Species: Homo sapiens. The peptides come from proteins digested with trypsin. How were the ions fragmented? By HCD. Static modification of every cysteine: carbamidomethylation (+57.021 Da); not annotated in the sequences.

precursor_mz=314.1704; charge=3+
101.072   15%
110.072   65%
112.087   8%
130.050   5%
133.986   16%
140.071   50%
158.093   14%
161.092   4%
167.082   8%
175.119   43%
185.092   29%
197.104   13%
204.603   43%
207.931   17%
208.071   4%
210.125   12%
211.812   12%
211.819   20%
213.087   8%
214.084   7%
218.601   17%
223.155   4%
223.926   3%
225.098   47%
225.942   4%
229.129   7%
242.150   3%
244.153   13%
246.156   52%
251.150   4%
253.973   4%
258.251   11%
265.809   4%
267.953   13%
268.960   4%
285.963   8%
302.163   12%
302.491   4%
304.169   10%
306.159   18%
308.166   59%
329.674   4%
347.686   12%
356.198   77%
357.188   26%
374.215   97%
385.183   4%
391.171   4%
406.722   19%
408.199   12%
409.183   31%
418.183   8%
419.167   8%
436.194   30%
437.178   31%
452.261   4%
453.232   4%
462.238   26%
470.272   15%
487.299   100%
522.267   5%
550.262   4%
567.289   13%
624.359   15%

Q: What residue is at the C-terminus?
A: The residue is arginine (R).

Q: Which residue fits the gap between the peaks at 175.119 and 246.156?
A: The match is alanine (A): gap 71.037, residue mass 71.037.

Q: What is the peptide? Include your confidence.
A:
* QTSHLQAR 0.99

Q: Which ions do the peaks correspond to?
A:
ion	m/z
y1	175.119
y2	246.156
y3	374.215
y4	487.299
y4^2	244.153
y5	624.359
y6^2	356.198
y7^2	406.722
b5	567.289
y1-17	158.093
y2-17	229.129
y3-17	357.188
y4-17	470.272
y5-17^2	304.169
y6-17^2	347.686
b2-17	213.087
b4-18	436.194
b4-17	437.178
b4-18^2	218.601
b5-17	550.262
a1	101.072
parent-18^3	308.166
SH-28 internal	197.104
HL-28 internal	223.155
SH internal	225.098
LQ internal	242.150
HL internal	251.150
H immonium	110.072
R-17 immonium	112.087

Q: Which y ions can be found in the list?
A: y1, y2, y3, y4, y5, y6 and y7.

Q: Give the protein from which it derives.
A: Deoxynucleotidyltransferase terminal-interacting protein 2 (DNTTIP2, Q5QJE6), residues 243 to 250.

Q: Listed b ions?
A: b5.

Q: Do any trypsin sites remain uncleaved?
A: None present.